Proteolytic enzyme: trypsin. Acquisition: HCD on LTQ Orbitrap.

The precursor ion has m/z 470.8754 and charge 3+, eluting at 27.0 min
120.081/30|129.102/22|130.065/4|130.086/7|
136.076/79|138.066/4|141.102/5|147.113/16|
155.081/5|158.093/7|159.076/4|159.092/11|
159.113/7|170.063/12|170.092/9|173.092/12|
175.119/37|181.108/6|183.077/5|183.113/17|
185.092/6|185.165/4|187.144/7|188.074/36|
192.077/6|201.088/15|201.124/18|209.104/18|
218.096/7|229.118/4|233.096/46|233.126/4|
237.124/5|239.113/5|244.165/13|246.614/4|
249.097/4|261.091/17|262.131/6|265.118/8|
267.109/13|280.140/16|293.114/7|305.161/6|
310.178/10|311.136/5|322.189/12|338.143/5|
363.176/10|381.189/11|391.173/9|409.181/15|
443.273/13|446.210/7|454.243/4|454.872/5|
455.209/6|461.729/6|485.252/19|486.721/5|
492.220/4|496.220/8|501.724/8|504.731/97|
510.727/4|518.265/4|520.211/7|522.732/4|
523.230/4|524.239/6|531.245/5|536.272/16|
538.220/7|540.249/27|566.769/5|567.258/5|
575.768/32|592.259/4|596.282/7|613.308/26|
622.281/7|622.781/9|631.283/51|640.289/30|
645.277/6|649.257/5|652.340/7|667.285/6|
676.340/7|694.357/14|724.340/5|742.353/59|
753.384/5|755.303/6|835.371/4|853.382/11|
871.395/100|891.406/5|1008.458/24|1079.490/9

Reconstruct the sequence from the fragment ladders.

From precursor m/z 470.8754 and charge 3+, the neutral mass comes to 1409.604 Da.

The y series is read from the C-terminus and starts from water plus a proton (19.018):
y1 175.119: +156.101 = R
y2 322.189: +147.070 = F
y3 485.252: +163.063 = Y
y4 613.308: +128.056 = Q
y5 742.353: +129.045 = E
y6 871.395: +129.042 = E
y7 1008.458: +137.063 = H
y8 1079.490: +71.032 = A
From the last y ion to the intact peptide (MH+): 331.12 = an unassigned stretch

Result: [331.12 Da]AHEEQYFR, incomplete where a mass is shown.

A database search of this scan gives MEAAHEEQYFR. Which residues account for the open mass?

331.12: MEA, 331.120 by calculation
The whole peptide comes to 1409.603 Da, against 1409.604 measured.

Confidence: 0.99
Fragment matches: 120.081 is immonium F | 136.076 is immonium Y | 158.093 is y1-NH3 | 173.092 is internal-EA-CO | 175.119 is y1 | 181.108 is internal-AH-CO | 183.077 is internal-EA-H2O | 201.088 is internal-EA | 209.104 is internal-AH | 233.096 is a2 | 239.113 is internal-HE-CO | 249.097 is internal-HE-H2O | 261.091 is b2 | 267.109 is internal-HE | 280.140 is internal-AAH | 305.161 is y2-NH3 | 322.189 is y2 | 338.143 is internal-AHE | 409.181 is internal-EAAH | 485.252 is y3 | 496.220 is y7-NH3²⁺ | 504.731 is y7²⁺ | 531.245 is y8-H2O²⁺ | 540.249 is y8²⁺ | 567.258 is y9-NH3²⁺ | 575.768 is y9²⁺ | 596.282 is y4-NH3 | 613.308 is y4 | 631.283 is y10-H2O²⁺ | 640.289 is y10²⁺ | 724.340 is y5-H2O | 742.353 is y5 | 853.382 is y6-H2O | 871.395 is y6 | 1008.458 is y7 | 1079.490 is y8